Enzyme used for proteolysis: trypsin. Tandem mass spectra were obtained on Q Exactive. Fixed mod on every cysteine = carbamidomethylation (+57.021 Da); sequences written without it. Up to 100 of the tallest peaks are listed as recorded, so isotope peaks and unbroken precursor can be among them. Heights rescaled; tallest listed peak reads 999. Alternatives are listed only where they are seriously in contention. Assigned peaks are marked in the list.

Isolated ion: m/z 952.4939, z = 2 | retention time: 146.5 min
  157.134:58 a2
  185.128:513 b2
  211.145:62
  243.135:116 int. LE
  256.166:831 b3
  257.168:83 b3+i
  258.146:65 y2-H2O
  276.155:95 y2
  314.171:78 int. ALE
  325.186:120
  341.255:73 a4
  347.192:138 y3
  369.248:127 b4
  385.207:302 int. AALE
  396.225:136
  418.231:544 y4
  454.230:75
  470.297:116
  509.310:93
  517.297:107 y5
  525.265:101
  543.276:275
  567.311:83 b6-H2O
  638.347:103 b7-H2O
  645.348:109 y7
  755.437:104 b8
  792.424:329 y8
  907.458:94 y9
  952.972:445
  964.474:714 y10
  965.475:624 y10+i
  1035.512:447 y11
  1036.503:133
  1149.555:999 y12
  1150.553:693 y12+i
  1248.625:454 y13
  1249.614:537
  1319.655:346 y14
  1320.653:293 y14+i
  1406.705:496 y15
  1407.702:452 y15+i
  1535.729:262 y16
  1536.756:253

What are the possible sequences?
IAALESAVNAGDFGAVAAEK, probability 0.99

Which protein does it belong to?
Photosystem II Psb31 protein domain-containing protein (THAPSDRAFT_24769, B8CC14, Thalassiosira pseudonana), residues 74 to 93.

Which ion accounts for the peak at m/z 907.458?
m/z 907.458 is labelled y9, which refers to the last 9 residues (DFGAVAAEK), charge 1+.